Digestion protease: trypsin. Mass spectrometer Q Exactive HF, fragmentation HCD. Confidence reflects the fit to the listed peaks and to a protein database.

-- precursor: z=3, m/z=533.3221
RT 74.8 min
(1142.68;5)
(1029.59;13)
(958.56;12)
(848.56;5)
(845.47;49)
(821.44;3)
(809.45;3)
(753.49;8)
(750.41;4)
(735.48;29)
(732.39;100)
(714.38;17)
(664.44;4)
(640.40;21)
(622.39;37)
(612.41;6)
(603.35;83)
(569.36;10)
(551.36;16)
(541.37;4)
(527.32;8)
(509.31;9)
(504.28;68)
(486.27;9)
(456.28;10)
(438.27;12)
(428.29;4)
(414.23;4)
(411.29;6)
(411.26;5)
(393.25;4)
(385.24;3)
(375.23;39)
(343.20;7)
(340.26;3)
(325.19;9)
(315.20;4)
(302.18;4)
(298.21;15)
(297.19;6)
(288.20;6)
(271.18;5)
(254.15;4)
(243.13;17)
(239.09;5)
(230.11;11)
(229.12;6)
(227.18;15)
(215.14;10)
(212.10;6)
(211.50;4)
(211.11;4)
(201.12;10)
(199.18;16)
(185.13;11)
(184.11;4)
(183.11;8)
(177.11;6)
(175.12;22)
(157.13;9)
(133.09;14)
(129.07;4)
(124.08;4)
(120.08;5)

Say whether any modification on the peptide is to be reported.
No, none to report.

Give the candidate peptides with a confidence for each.
AGTLLLALLEVESLR (99%)

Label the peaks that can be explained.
[(129.07, "b2"), (157.13, "internal LA-CO"), (175.12, "y1"), (183.11, "internal SL-H2O"), (185.13, "internal LA"), (199.18, "internal LL-CO"), (201.12, "internal SL"), (211.11, "internal EV-H2O"), (212.10, "b3-H2O"), (215.14, "internal TL"), (227.18, "internal LL"), (229.12, "internal EV"), (230.11, "b3"), (243.13, "internal LE"), (271.18, "y2-NH3"), (288.20, "y2"), (298.21, "internal LLA"), (302.18, "y5(2+)"), (315.20, "a4"), (325.19, "b4-H2O"), (340.26, "internal LLL"), (343.20, "b4"), (375.23, "y3"), (385.24, "internal GTLL"), (411.29, "internal LLLA"), (414.23, "y7-H2O(2+)"), (428.29, "a5"), (438.27, "b5-H2O"), (456.28, "b5"), (486.27, "y4-H2O"), (504.28, "y4"), (527.32, "precursor-H2O(3+)"), (541.37, "a6"), (551.36, "b6-H2O"), (569.36, "b6"), (603.35, "y5"), (612.41, "a7"), (622.39, "b7-H2O"), (640.40, "b7"), (714.38, "y6-H2O"), (732.39, "y6"), (735.48, "b8-H2O"), (753.49, "b8"), (845.47, "y7"), (848.56, "b9-H2O"), (958.56, "y8"), (1029.59, "y9"), (1142.68, "y10")]

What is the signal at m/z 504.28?
The identity of the m/z 504.28 peak is y4: the last 4 residues (ESLR), charge 1+.